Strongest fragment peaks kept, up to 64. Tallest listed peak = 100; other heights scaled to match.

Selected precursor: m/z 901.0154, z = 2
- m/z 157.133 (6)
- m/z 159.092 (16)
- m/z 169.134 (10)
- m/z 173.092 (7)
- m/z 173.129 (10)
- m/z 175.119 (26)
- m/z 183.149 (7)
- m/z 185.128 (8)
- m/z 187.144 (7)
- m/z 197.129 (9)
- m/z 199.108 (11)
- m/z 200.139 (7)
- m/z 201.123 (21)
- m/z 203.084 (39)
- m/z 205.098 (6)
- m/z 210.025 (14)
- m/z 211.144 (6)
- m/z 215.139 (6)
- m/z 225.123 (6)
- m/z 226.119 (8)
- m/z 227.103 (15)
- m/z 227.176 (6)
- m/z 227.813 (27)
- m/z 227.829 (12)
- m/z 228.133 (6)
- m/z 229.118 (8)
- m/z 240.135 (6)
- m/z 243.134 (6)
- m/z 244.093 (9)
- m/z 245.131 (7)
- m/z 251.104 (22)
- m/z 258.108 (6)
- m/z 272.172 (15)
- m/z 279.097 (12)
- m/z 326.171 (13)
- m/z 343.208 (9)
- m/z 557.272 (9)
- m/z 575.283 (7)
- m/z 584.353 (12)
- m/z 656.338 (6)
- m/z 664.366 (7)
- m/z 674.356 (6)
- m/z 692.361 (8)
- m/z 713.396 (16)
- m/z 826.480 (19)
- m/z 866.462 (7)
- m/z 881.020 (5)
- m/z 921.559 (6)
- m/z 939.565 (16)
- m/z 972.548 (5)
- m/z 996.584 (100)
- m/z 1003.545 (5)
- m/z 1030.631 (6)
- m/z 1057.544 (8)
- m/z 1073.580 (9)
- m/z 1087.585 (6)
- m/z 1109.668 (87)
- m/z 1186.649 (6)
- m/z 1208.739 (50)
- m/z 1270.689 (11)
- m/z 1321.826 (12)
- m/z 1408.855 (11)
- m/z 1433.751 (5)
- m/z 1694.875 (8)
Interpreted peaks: y1 +R = 175.119; y2 +P = 272.172; y3 +A = 343.208; y6 +AGL = 584.353; y7 +E = 713.396; y8 +I = 826.480; y9 +L = 939.565; y10 +G = 996.584; y11 +L = 1109.668; y12 +V = 1208.739; y13 +L = 1321.826; y14 +S = 1408.855; b2 +FG = 205.098; b7 = 692.361; y9-H2O = 921.559; b6-H2O = 575.283; b7-H2O = 674.356; a7 = 664.366; internal-LA-CO = 157.133; internal-SL-CO = 173.129; internal-LA = 185.128; internal-SL = 201.123; internal-IE-CO = 215.139; internal-IE-H2O = 225.123; internal-LI = 227.176; internal-IE = 243.134; internal-EAG = 258.108
Likeliest peptide: FGSTSLVLGLIEAGLAPR
Confidence: very strong
PTMs: none
Chemical formula: C82H137N21O24
Theoretical neutral mass: 1800.0145 Da
Precursor neutral mass: 1800.016 Da

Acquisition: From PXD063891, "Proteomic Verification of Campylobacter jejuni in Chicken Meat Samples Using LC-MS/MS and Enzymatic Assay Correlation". Sample details: material: bacterial colonies isolated from retail chicken meat; medium: selective agar, microaerobic, 37 °C; extract: whole-cell lysate, in-gel trypsin digest. Proteins were digested with trypsin. Mass spectrometer: Orbitrap Exploris 240.